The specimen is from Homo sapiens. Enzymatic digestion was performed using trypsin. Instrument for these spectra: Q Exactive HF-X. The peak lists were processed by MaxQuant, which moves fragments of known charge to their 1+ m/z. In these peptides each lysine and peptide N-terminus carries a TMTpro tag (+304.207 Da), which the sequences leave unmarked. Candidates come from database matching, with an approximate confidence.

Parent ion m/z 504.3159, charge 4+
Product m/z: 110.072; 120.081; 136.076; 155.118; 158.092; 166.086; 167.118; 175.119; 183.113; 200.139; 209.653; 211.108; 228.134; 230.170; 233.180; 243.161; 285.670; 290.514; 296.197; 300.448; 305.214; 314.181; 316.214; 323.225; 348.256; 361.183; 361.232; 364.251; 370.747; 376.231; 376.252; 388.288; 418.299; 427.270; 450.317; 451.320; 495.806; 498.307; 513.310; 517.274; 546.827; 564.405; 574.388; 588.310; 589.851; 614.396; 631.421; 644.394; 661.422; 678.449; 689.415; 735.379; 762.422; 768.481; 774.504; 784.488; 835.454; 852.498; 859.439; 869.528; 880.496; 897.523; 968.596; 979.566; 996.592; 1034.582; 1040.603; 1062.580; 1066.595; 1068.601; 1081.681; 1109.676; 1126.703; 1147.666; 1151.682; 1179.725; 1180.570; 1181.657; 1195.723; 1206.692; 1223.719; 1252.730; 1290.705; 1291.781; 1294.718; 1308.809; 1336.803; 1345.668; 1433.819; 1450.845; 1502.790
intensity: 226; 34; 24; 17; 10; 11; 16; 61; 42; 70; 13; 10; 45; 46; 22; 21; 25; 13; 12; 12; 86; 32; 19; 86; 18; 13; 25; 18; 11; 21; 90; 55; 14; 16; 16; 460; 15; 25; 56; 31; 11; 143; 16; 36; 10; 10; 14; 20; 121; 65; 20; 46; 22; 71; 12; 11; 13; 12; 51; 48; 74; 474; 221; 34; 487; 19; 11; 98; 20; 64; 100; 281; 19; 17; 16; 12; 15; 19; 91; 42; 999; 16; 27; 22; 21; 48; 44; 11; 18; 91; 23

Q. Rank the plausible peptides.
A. GIRHEVININLK (confidence 99%)

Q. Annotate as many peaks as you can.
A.
451.32: y1
564.41: y2
678.45: y3
631.42: b3
316.21: b3²⁺
768.48: b4
897.52: b5
996.59: b6
1109.68: b7
1223.72: b8
1336.80: b9
1450.85: b10
661.42: y3-NH3
774.50: y4-NH3
614.40: b3-NH3
376.23: b4-NH3²⁺
880.50: b5-NH3
979.57: b6-NH3
546.83: b7-NH3²⁺
1206.69: b8-NH3
1433.82: b10-NH3
869.53: a5
968.60: a6
1081.68: a7
1195.72: a8
1308.81: a9
200.14: int(IN-CO)
228.13: int(IN)
110.07: H immonium
305.21: cleaved tag

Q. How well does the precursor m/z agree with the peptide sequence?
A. Expected m/z 504.3159; deviation 0.0 ppm.

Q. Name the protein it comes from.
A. Glutathione S-transferase omega-1 (GSTO1, P78417), residues 46 to 57.

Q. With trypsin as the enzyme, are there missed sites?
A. Missed cleavage count: 1; located after R3.

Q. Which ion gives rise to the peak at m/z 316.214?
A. The peak at m/z 316.214 is the ion b3²⁺, which here means the first 3 residues (GIR), charge 2+.